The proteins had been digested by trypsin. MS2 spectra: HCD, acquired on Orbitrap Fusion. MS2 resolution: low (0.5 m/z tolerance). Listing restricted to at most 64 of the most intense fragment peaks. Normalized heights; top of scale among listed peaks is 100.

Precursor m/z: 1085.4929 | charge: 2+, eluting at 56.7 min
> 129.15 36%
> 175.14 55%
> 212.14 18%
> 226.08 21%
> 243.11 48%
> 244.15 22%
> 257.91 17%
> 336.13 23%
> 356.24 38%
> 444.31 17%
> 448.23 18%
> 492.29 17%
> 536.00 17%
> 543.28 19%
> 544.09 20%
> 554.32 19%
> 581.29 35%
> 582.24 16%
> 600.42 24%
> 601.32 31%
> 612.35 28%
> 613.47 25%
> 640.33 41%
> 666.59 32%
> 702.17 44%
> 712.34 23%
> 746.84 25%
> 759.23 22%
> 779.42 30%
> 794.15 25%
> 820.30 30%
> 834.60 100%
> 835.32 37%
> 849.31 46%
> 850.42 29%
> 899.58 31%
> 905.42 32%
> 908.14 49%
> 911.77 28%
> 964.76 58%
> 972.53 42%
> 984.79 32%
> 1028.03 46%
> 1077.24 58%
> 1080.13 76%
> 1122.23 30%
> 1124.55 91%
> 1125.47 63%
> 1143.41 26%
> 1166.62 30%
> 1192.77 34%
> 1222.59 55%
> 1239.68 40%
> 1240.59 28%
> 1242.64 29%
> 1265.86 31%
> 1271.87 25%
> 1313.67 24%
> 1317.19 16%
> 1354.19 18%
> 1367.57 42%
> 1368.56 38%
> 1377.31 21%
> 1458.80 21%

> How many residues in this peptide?
Residue count: 17.

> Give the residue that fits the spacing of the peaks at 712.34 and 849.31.
The spacing of 136.97 matches histidine (H), whose residue mass is 137.06.

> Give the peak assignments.
y1 at 175.14 | y4 at 581.29 | y5 at 712.34 | y6 at 849.31 | y9 at 1124.55 | y10 at 1239.68 | y11 at 1367.57 | y13^2+ at 834.60 | y14^2+ at 908.14 | y15^2+ at 964.76 | b2 at 243.11 | b3 at 356.24 | b5 at 640.33 | b12 at 1458.80 | b2-NH3 at 226.08 | a5 at 612.35 | y4 13C at 582.24 | y6 13C at 850.42 | y9 13C at 1125.47 | y10 13C at 1240.59 | y11 13C at 1368.56

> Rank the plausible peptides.
IELFHYQDGAFHMQYDR
Confidence in the match: high
Lower-ranked matches: none

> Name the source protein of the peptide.
Protein disulfide-isomerase A5 (Pdia5, Q921X9), residues 106 to 122.

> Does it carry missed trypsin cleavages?
The peptide contains none.

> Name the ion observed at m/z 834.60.
The signal at m/z 834.60 is annotated y13^2+: the last 13 residues (HYQDGAFHMQYDR), charge 2+.